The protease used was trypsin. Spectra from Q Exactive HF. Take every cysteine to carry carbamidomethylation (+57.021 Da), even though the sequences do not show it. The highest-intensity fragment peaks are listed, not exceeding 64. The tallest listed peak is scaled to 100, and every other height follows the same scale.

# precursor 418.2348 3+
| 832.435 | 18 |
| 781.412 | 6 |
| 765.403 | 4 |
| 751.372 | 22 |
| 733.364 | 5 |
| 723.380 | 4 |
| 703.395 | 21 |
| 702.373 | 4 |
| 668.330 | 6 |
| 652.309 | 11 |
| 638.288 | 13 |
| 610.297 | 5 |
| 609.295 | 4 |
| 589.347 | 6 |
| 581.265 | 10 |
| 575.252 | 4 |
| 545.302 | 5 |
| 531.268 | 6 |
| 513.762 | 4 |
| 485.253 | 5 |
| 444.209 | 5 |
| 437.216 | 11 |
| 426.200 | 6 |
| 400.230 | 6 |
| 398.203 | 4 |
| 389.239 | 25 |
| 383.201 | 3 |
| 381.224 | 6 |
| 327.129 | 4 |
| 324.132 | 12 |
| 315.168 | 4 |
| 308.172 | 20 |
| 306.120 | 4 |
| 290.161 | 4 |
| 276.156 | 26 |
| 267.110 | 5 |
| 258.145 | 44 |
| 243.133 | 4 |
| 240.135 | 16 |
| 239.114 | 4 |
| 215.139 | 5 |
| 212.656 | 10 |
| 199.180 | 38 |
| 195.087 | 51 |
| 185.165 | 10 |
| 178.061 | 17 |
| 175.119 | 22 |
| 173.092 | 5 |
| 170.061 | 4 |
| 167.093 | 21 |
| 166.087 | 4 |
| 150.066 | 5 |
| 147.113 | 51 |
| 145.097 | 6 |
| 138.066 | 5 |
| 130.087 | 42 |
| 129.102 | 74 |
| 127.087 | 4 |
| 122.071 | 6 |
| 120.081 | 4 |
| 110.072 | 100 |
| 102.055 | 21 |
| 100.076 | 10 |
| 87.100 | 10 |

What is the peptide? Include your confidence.
ILGHEGTGIVEK (firm, 98%)

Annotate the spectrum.
| m/z | ion |
|---|---|
| 102.055 | imm. E |
| 110.072 | imm. H |
| 129.102 | y1-H2O |
| 130.087 | y1-NH3 |
| 147.113 | y1 |
| 199.180 | a2 |
| 258.145 | y2-H2O |
| 276.156 | y2 |
| 306.120 | int(GHE-H2O) |
| 308.172 | int(LGH) |
| 324.132 | int(GHE) |
| 383.201 | b8 2+ |
| 437.216 | int(LGHE) |
| 485.253 | y9 2+ |
| 513.762 | y10 2+ |
| 703.395 | y7 |
| 765.403 | b8 |
| 832.435 | y8 |

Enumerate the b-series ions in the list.
b8.

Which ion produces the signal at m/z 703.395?
The peak at m/z 703.395 is assigned to y7, which represents the last 7 residues (GTGIVEK), charge 1+.

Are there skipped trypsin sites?
None present.

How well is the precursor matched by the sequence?
Calculation gives m/z 418.2347, hence an error of +0.2 ppm.